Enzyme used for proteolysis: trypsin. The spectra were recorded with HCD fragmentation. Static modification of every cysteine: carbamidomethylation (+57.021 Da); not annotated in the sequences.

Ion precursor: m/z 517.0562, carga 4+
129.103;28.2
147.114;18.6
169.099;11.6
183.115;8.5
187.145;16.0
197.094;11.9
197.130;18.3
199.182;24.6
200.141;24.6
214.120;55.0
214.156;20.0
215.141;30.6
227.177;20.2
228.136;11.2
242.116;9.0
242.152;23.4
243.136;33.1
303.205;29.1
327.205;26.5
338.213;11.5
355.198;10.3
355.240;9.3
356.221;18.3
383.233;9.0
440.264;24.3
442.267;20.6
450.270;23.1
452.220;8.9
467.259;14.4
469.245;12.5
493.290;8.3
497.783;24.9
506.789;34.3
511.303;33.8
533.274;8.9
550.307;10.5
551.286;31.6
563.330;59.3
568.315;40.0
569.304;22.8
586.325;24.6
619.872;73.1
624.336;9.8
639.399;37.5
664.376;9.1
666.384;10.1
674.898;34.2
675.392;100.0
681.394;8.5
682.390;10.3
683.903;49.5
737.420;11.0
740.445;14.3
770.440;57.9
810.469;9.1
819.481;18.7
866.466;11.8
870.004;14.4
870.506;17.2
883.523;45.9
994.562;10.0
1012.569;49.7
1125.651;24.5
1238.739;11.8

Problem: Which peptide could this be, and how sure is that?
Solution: VNLTGTIQLLEIMKAHGVK - almost certain

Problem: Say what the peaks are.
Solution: 129.103 (y1-H2O), 147.114 (y1), 187.145 (int. LT-CO), 197.094 (b2-NH3), 197.130 (int. LT-H2O), 199.182 (int. LL-CO), 200.141 (int. KA), 214.120 (b2), 214.156 (int. IQ-CO), 215.141 (int. LT), 227.177 (int. LL), 228.136 (int. NL), 242.152 (int. IQ), 243.136 (int. LE), 303.205 (y3), 327.205 (b3), 355.240 (int. IQL), 356.221 (int. LLE), 440.264 (y4), 442.267 (y8^2), 497.783 (y9-H2O^2), 506.789 (y9^2), 511.303 (y5), 563.330 (y10^2), 568.315 (b6-H2O), 586.325 (b6), 619.872 (y11^2), 639.399 (y6), 674.898 (y12-H2O^2), 675.392 (y12-NH3^2), 681.394 (b7-H2O), 683.903 (y12^2), 740.445 (y13^2), 770.440 (y7), 810.469 (y15-H2O^2), 819.481 (y15^2), 870.004 (y16^2), 870.506 (y16^2 isotope), 883.523 (y8), 994.562 (y9-H2O), 1012.569 (y9), 1125.651 (y10), 1238.739 (y11)

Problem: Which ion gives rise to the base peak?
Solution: m/z 675.392 is due to y12-NH3^2, that is, the last 12 residues (QLLEIMKAHGVK), charge 2+ after loss of ammonia.

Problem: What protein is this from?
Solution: UDP-glucose 4-epimerase (GALE, Q14376), residues 107 to 125.